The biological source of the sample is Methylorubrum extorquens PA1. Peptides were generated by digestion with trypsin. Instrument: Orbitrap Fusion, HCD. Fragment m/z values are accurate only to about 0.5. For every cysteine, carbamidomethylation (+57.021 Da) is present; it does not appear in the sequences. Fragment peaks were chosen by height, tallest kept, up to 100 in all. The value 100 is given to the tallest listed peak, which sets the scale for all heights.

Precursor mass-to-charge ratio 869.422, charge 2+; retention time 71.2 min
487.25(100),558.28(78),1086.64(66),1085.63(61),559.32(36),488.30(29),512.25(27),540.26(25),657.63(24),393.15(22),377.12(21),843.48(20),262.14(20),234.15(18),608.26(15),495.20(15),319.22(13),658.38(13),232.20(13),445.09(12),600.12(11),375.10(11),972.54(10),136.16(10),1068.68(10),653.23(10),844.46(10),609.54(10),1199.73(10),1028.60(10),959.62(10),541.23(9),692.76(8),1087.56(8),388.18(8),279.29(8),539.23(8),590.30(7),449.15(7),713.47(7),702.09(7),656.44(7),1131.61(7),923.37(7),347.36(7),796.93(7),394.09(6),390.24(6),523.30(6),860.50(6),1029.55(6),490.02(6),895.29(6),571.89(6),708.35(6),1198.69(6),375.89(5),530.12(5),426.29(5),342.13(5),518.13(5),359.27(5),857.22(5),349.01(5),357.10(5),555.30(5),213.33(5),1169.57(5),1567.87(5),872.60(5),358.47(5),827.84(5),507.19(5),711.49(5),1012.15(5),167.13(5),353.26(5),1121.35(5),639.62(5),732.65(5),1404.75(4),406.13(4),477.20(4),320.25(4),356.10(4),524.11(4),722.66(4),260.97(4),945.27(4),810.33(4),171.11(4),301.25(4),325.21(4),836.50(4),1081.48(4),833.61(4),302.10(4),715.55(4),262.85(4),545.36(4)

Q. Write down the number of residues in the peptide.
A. Peptide length = 16 residues.

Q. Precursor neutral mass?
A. Take the m/z, subtract 1.00728, multiply what remains by 2, and you get 1736.829 Da.

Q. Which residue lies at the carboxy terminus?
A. That is arginine (R).

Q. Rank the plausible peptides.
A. {"YDNFIGGQWVAPASGR": "near certain, 99%"}

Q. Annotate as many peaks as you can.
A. 487.25 (y5), 558.28 (y6), 1085.63 (y11), 559.32 (y6 M+1), 488.30 (y5 M+1), 512.25 (a4), 540.26 (b4), 393.15 (b3), 843.48 (y8), 262.14 (b2-NH3), 319.22 (y3), 232.20 (y2), 600.12 (y12++), 375.10 (b3-H2O), 653.23 (b5), 844.46 (y8 M+1), 1028.60 (y10), 541.23 (b4 M+1), 279.29 (b2), 394.09 (b3 M+1), 390.24 (y4), 523.30 (b4-NH3), 860.50 (p-H2O++), 1029.55 (y10 M+1), 1198.69 (y12), 301.25 (y3-H2O), 1081.48 (b9)

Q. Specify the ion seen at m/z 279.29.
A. That's b2 at m/z 279.29, in other words the first 2 residues (YD), charge 1+.

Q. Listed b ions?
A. b2, b3, b4, b5 and b9.